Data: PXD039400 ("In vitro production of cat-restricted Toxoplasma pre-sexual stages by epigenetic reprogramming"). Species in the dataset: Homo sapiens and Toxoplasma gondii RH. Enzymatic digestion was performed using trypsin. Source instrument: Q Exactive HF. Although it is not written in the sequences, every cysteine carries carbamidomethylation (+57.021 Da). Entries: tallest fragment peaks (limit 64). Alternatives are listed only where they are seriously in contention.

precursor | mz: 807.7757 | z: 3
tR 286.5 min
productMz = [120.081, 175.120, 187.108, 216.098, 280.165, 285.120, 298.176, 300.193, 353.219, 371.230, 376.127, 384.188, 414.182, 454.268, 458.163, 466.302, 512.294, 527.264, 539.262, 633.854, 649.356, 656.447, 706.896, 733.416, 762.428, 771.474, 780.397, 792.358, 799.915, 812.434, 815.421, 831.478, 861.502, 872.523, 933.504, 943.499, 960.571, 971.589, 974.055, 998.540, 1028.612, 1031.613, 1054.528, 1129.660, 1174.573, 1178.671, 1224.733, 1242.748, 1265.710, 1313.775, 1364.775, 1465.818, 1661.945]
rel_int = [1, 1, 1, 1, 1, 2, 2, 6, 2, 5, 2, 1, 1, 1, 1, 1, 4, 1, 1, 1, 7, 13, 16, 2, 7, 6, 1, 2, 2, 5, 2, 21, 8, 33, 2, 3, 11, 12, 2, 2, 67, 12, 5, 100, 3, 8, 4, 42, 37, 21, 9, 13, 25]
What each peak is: 175.120 y1 +R, 512.294 y4 +HVT, 649.356 y5 +H, 762.428 y6 +L, 861.502 y7 +V, 960.571 y8 +V, 1031.613 y9 +A, 1178.671 y10 +F, 1265.710 y11 +S, 1364.775 y12 +V, 1465.818 y13 +T, 733.416 y13++, 1661.945 y15 +PV, 831.478 y15++, 974.055 y18++ +ATL, 216.098 b2 +TN, 376.127 b3 +C, 458.163 b4-NH3, 280.165 int PVT-H2O, 298.176 int PVT, 120.081 F immonium
Suggested sequence: TNCVATLPVTVSFAVVLHHVTR
Reliability: 0.99
Could also be: -
Mods: only the fixed ones
Explained intensity: 32%
From protein: GAP40 (BN1205_001980, B9PRA3)
Position in protein: 118-139
Organism: Toxoplasma gondii
Likely co-fragmented peptide: SVLALTGVTDAALLLR, 2+, precursor 806.99. Ions: 187.108 b2, 300.193 b3, 371.230 b4, 656.447 y6, 771.474 y7, 872.523 y8, 971.589 y9, 1028.612 y10, 1129.660 y11, 1313.775 y13